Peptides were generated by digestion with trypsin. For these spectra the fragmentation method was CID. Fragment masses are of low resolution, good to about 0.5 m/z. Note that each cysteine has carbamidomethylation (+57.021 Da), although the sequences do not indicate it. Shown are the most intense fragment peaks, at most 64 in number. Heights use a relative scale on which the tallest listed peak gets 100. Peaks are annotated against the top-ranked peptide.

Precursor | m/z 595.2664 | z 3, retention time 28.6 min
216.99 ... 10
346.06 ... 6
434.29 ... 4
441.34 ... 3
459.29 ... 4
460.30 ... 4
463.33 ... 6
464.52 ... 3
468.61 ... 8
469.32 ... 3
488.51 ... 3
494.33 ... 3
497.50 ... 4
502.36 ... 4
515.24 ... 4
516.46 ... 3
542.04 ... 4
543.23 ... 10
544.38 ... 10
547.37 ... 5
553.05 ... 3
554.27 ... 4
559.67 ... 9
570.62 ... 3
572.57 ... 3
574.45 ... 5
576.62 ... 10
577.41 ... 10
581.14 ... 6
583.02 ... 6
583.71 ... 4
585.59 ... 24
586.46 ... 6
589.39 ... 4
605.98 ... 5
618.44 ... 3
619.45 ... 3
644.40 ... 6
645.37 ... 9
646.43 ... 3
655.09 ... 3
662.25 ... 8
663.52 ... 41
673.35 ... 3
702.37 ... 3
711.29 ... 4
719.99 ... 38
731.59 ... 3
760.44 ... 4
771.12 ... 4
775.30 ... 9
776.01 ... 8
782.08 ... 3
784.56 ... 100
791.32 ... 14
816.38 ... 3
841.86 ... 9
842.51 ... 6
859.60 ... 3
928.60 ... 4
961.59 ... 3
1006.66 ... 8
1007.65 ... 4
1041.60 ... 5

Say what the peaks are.
434.29 y4; 547.37 y5; 662.25 y6; 791.32 y7; 605.98 y10^2+; 663.52 y11^2+; 719.99 y12^2+; 784.56 y13^2+; 841.86 y14^2+; 216.99 b2; 346.06 b3; 459.29 b4; 702.37 b6; 645.37 y6-NH3; 775.30 y13-H2O^2+; 646.43 y6-NH3 isotope

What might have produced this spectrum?
TDEIDKYQEDLDDGK
Confidence in the match: 99%

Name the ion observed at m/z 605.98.
Peak m/z 605.98 -> y10^2+: the last 10 residues (KYQEDLDDGK), charge 2+.

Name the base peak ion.
mz=784.56; ion=y13^2+; description=the last 13 residues (EIDKYQEDLDDGK), charge 2+